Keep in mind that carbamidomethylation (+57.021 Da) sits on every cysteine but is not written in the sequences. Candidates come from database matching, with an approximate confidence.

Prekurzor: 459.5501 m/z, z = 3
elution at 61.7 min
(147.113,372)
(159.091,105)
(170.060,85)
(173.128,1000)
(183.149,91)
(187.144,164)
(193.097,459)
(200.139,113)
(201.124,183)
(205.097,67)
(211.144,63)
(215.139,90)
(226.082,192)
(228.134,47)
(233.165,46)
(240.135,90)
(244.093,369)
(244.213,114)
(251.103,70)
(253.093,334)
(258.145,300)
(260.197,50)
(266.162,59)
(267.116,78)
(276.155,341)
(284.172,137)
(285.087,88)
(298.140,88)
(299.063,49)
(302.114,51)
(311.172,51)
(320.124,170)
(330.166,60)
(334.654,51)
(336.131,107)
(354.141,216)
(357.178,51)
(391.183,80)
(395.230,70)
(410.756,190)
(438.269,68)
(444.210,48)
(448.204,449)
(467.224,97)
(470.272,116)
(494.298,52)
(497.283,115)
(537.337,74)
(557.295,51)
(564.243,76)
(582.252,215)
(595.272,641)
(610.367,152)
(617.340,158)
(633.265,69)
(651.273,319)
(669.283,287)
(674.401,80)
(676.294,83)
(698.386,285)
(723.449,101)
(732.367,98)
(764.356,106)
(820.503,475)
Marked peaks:
y1+: 147.113
b2+: 253.093
y2-H2O+: 258.145
y2+: 276.155
y5++: 298.140
internal FGD: 320.124
b3-H2O+: 336.131
b3+: 354.141
y3+: 391.183
y4+: 448.204
b4+: 467.224
b5-H2O+: 564.243
b5+: 582.252
y5+: 595.272
b6-H2O+: 651.273
b6+: 669.283
b7-H2O+: 764.356
Possible sequences:
  DHTLDSLFGDEK, probability 99%
Formula: C59H89N15O23; Calculated monoisotopic mass: 1375.6256 Da; Matched intensity: 40%; Bonds covered: 10 of 11; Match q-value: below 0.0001; Protein's organism: Entamoeba histolytica; Order taken from the database: D1-H2
Another precursor seems to contribute: SLENIPLINVHK/3 at m/z 459.60, with b2+ 201.124, y2+ 284.172, b3+ 330.166, b4+ 444.210, y4+ 497.283, b5+ 557.295, y5+ 610.367, y6+ 723.449, y7+ 820.503

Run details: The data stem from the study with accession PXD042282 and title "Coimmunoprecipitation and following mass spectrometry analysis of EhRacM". Sample source (organism): Entamoeba histolytica HM-1:IMSS. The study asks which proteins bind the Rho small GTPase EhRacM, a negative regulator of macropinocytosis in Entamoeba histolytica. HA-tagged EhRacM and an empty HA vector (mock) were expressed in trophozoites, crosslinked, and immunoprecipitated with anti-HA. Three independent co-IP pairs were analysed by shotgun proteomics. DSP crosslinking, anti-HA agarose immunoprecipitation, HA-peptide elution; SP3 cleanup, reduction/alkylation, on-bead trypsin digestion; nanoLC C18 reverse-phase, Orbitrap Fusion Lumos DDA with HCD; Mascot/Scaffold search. Conditions of this sample: strain: HM-1:IMSS; material: trophozoites; genotype: HA-EhRacM overexpression; treatment: DSP crosslinking; medium: BIS medium; extract: anti-HA co-immunoprecipitation eluate. Protein cleavage by trypsin. What were the spectra measured on? Orbitrap Fusion Lumos.